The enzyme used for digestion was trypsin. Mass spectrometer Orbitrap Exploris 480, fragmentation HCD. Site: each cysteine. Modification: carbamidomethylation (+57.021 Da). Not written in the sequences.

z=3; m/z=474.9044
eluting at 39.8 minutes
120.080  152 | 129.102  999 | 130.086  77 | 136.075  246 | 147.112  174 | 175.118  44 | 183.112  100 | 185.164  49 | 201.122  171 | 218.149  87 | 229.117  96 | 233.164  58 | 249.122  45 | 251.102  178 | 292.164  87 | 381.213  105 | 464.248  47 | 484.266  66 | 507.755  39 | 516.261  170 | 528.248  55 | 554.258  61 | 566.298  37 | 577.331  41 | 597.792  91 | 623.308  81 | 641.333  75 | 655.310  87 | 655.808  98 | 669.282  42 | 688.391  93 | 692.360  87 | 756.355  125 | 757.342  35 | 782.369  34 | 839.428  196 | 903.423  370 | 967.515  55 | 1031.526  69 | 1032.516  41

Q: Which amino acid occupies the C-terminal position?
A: That is lysine (K).

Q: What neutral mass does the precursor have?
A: M = (m/z − 1.00728) × 3 = 1421.691 Da.

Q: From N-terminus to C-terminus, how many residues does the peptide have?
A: Number of residues: 11.

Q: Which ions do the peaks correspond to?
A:
y(1)-H2O: 129.102
y(7): 903.423
immonium Y: 136.075
y(7)-CH4SO: 839.428
y(1): 147.112
a(2): 201.122
y(8)^2: 516.261
immonium F: 120.080
y(6): 756.355
y(3): 381.213
y(10)^2 iso1: 655.808
b(2): 229.117
y(9)^2: 597.792
internal YK: 292.164
y(6)-CH4SO: 692.360
y(2): 218.149
y(10)^2: 655.310
y(10)-CH4SO^2: 623.308
y(1)-NH3: 130.086
y(5): 641.333
y(8): 1031.526
y(8)-CH4SO^2: 484.266
internal DYKF: 554.258
y(8)-CH4SO: 967.515
y(4): 528.248
y(4)-CH4SO: 464.248
y(5)-CH4SO: 577.331
y(8)-NH3^2: 507.755
b(6): 782.369

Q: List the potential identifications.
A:
  LDYKFDLM[+15.9949]YAK (secure)

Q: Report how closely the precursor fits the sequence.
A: From the calculated m/z, 474.9040, an error of +0.9 ppm follows.

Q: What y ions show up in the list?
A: y1, y2, y3, y4, y5, y6, y7, y8, y9 and y10.